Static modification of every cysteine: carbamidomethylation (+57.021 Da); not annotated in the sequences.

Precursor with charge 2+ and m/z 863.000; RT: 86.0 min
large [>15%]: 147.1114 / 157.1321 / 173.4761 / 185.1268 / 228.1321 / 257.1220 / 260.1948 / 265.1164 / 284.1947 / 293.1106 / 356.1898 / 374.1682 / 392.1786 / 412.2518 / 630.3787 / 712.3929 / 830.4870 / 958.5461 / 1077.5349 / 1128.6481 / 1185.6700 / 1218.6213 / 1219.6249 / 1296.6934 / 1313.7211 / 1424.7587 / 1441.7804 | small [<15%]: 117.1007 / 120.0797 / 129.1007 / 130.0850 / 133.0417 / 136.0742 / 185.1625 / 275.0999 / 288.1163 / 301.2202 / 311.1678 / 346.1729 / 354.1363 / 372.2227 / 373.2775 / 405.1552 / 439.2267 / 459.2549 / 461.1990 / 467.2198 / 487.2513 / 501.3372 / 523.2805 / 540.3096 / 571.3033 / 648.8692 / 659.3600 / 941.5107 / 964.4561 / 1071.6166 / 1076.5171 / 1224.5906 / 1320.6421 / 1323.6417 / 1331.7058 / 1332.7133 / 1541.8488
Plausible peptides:
1) AIVQQGGLQSIEQLIK (very high)
Modifications: none; Calculated monoisotopic mass: 1723.9832 Da; Intensity explained: 53%; Bond coverage: 12 of 15
Assigned peaks: 1185.6700 (y11), 185.1268 (b2), 1313.7211 (y12), 228.1321 (internal VQ), 157.1321 (a2), 830.4870 (y7), 958.5461 (y8), 284.1947 (b3), 1296.6934 (y12-NH3), 356.1898 (internal VQQ), 630.3787 (y5), 1128.6481 (y10), 712.3929 (y13-H2O++), 147.1114 (y1), 260.1948 (y2), 1441.7804 (y13), 412.2518 (b4), 1424.7587 (y13-NH3), 257.1220 (internal QQ), 941.5107 (y8-NH3), 373.2775 (y3), 540.3096 (b5), 501.3372 (y4), 129.1007 (y1-H2O), 130.0850 (y1-NH3), 523.2805 (b5-NH3)

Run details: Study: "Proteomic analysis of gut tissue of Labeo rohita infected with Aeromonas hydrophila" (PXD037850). The biological source of the sample is Labeo rohita. Protease: trypsin. Peptides were fragmented with HCD and the spectra were recorded on Orbitrap Fusion.